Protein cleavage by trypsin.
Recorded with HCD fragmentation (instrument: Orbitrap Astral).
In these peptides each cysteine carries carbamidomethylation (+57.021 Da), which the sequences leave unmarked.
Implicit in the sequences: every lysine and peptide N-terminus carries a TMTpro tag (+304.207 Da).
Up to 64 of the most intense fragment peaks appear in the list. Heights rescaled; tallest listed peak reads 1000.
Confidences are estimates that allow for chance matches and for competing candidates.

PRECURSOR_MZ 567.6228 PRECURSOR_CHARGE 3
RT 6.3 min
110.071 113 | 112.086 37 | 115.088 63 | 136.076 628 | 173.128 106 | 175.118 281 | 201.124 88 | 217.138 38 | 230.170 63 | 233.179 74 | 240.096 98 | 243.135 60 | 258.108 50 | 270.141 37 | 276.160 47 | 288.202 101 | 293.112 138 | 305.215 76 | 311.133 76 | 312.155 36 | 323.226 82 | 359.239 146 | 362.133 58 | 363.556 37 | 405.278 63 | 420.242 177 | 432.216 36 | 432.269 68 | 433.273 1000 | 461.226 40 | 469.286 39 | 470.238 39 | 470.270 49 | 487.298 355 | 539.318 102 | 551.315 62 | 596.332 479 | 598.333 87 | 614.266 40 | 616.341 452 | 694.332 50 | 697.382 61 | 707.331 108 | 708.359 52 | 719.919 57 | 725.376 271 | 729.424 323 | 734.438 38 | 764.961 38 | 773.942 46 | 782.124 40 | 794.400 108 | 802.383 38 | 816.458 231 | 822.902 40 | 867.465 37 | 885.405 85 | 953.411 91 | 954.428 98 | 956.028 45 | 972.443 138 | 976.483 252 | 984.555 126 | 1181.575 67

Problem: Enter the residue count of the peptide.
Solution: A total of 11 residues.

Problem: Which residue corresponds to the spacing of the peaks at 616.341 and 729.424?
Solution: The match is leucine or isoleucine (L/I): gap 113.083, residue mass 113.084.

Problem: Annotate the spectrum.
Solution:
m/z 175.118: y1+ +R
m/z 288.202: y2+ +L
m/z 359.239: y3+ +A
m/z 487.298: y4+ +Q
m/z 616.341: y5+ +E
m/z 729.424: y6+ +L
m/z 816.458: y7+ +S
m/z 976.483: y8+ +C
m/z 433.273: b1+ +Q
m/z 596.332: b2+ +Y
m/z 725.376: b3+ +E
m/z 885.405: b4+ +C
m/z 972.443: b5+ +S
m/z 469.286: y4-H2O+
m/z 470.270: y4-NH3+
m/z 598.333: y5-H2O+
m/z 708.359: b3-NH3+
m/z 954.428: b5-H2O+
m/z 405.278: a1+
m/z 697.382: a3+
m/z 173.128: int(SL-CO)
m/z 201.124: int(SL)
m/z 240.096: int(EQ-H2O)
m/z 243.135: int(LE)
m/z 258.108: int(EQ)
m/z 293.112: int(YE)
m/z 112.086: R-NH3 immonium
m/z 136.076: Y immonium
m/z 305.215: tag ion

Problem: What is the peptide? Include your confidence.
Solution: QYECSLEQALR - very strong, 99%

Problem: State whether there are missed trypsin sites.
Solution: Zero missed sites.

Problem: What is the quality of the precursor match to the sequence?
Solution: Theoretical m/z = 567.6247, thus error = -3.4 ppm.